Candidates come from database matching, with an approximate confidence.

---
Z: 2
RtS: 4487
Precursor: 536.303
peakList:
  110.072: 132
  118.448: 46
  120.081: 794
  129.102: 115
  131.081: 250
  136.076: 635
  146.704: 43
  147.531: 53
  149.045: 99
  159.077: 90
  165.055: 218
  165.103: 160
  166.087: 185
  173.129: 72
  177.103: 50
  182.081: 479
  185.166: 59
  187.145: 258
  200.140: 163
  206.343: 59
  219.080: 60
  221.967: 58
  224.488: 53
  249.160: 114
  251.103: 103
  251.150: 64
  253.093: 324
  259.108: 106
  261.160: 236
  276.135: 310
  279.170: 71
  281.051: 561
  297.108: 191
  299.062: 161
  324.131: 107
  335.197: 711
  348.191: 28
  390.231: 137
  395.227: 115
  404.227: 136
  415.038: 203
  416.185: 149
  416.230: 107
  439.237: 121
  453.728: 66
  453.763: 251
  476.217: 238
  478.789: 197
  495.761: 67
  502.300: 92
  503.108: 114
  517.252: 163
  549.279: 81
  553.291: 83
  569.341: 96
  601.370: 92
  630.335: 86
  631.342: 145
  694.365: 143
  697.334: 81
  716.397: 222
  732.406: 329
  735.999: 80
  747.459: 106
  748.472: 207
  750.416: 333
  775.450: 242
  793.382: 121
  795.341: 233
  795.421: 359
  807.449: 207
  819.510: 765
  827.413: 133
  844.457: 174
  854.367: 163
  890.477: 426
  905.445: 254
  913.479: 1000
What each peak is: 110.072 = imm H, 120.081 = imm F, 166.087 = y1+, 253.093 = b2+, 324.131 = b3+, 395.227 = b7-H2O++, 404.227 = b7++, 453.763 = b8++, 478.789 = y8++, 694.365 = b6+, 748.472 = y6+, 807.449 = b7+, 819.510 = y7+
Top candidate: DHALRTIVF (near certain, 99%)
Modified residues: none
Molecular formula: C49H78N14O13
Monoisotopic mass: 1070.5873 Da
Matched intensity: 23%
Cleavages seen: 6 of 8
Species: Homo sapiens
Order taken from the database: L4-T6
Likely also present: SAYARLIDY, charge 2, m/z 536.28; its peaks: 159.077 = b2+, 182.081 = y1+, 297.108 = y2+, 549.279 = b5+, 750.416 = y6+, 775.450 = b7+, 890.477 = b8+, 913.479 = y7+

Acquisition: The sample is from Homo sapiens. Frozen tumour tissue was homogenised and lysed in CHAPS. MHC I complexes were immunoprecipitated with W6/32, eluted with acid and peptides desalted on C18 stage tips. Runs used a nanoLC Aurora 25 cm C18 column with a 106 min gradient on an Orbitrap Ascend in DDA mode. No digest: the peptides were measured without adding a protease. Spectra from Orbitrap Ascend.